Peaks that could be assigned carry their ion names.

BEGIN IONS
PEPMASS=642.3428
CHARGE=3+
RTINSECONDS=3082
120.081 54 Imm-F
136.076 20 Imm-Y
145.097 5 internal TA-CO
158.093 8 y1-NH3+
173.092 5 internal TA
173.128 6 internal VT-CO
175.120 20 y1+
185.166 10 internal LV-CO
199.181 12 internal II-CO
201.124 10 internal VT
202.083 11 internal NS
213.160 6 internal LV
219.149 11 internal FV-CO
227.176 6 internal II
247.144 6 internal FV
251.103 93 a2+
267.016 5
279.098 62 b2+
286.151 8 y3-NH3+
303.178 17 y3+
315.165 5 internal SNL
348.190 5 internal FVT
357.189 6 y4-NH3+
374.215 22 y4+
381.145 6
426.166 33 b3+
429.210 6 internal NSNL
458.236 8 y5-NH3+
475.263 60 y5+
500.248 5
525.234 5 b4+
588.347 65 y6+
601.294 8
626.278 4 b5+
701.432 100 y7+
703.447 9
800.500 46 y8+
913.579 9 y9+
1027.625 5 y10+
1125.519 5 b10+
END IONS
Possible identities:
1. DYFVTANSNLVIITAGAR - 0.99
Modified residues: none
Elemental formula: C86H137N23O27
Precursor mass error: +0.6 ppm
Matched intensity: 96%
Protein match: L-lactate dehydrogenase A-like 6B (LDHAL6B, Q9BYZ2)
Position in protein: 131-148
Observed mass: 1924.007 Da
Order taken from the database: D1-Y2, A6-S8, G16-A17

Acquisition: The material is from Homo sapiens. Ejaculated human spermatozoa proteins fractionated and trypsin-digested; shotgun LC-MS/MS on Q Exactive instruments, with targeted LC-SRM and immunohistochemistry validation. Experimental condition: material: ejaculated spermatozoa. The digest was prepared with trypsin. Fragment ions were generated by HCD.